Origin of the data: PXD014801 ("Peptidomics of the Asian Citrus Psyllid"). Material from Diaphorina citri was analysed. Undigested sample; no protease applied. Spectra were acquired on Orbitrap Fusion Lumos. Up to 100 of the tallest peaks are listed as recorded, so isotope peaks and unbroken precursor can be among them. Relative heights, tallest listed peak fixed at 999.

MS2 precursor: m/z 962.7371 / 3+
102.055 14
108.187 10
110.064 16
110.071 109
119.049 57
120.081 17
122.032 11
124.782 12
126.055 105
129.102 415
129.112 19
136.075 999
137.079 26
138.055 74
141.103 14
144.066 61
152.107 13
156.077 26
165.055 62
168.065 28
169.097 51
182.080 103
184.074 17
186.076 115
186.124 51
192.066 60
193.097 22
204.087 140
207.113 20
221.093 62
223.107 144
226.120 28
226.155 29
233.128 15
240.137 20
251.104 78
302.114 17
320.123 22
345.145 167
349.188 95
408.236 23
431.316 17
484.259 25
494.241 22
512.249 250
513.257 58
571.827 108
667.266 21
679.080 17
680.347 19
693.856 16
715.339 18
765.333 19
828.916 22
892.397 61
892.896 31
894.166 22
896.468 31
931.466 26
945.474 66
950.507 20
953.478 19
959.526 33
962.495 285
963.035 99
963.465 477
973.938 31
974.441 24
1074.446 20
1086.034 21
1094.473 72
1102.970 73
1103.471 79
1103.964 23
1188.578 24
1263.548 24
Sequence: YGKYPAGYDYDRGYNYNSGYSSYY - very likely
Formula: C134H168N30O43; Theoretical neutral mass: 2885.1882 Da; Intensity explained: 47%; Cleavages seen: 10 of 23; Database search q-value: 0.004; From protein: Keratin-associated protein 19-2-like isoform X1 (LOC103514844, A0A1S4EIP7); Location: 213-236; Order taken from the database: Y1-G2, P5-A6, G7-N15, N17-S18, Y20-S22
Peaks accounted for:
136.075: Y immonium
137.079: Y immonium iso1
141.103: internal PA-CO
169.097: internal PA
182.080: y1
186.124: internal GK
193.097: a2
221.093: b2
223.107: internal YS-CO
226.120: internal PAG
251.104: internal YS
345.145: y2
349.188: b3
484.259: a4
494.241: b4-H2O
512.249: b4
513.257: b4 iso1
680.347: b6
892.397: b15(2+)
892.896: b15(2+) iso1
973.938: b16(2+)
974.441: b16(2+) iso1
1074.446: b18(2+)
1094.473: b19-NH3(2+)
1102.970: b19(2+)
1103.471: b19(2+) iso1
1103.964: b19(2+) iso2